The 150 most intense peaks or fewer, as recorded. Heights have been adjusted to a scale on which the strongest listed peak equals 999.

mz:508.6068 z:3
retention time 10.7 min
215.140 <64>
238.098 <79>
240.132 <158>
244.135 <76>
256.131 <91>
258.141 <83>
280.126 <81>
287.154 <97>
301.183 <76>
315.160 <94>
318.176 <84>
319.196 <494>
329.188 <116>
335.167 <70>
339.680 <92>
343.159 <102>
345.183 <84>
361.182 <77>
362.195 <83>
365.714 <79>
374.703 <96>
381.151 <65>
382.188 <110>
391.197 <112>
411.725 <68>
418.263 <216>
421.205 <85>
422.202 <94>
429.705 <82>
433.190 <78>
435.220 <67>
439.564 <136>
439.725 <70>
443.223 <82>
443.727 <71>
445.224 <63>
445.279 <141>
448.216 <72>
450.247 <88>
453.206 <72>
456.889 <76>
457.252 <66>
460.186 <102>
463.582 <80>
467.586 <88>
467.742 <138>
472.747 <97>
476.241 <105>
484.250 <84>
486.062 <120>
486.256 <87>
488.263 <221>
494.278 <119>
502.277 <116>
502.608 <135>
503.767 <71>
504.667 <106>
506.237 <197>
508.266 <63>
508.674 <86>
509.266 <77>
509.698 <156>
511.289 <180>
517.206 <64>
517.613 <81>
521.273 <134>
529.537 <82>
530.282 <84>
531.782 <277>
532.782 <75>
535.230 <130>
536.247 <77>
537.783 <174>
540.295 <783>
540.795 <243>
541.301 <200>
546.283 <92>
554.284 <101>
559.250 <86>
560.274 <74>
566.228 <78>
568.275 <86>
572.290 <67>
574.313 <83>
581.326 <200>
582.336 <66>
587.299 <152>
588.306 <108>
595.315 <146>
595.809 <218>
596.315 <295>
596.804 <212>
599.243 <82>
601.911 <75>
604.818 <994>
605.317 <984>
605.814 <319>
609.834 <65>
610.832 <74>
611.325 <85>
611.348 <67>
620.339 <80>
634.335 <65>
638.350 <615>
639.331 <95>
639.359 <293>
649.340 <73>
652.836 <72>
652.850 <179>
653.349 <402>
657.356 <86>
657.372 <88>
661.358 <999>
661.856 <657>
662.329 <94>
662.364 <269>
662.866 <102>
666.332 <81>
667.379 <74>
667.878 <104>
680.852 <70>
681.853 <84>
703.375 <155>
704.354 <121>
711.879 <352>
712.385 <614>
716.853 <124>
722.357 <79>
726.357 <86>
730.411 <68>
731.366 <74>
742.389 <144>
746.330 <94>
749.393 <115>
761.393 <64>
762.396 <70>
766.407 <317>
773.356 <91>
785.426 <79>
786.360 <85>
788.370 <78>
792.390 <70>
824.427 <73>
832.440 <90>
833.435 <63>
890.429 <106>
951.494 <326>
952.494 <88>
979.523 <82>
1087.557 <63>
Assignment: TTIEKGQQGYVATK
Reliability: 99%
Modified residues: none | Mass error: -0.4 ppm | Matched intensity: 46% | Backbone bonds with an ion: 10 of 13 | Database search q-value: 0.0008 | Measured neutral mass: 1522.799 Da
Explained peaks:
y12^2+: 661.358
y11^2+: 604.818
y11^2+ 13C: 605.317
y10^2+: 540.295
y12^2+ 13C: 661.856
y6: 638.350
y3: 319.196
y13^2+: 711.879
y9: 951.494
y11^2+ 13C2: 605.814
y7: 766.407
y11-H2O^2+ 13C: 596.315
y6 13C: 639.359
y10-NH3^2+: 531.782
y10^2+ 13C: 540.795
y11-H2O^2+: 595.809
y4: 418.263
y5: 581.326
y10^2+ 13C2: 541.301
y12-NH3^2+: 652.850
y13-NH3^2+: 703.375
p-H2O^3+: 502.608
internal GYVA: 391.197
y9^2+: 476.241
y7-H2O^2+: 374.703
y9 13C: 952.494
internal EKGQ: 443.223
y6-H2O: 620.339
y3-H2O: 301.183
internal QGYV: 448.216
b8-NH3^2+: 435.220
internal TI: 215.140
b4: 445.224

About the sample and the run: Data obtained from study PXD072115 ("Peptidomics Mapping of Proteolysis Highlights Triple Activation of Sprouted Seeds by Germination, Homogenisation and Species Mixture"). Instrument = timsTOF Pro.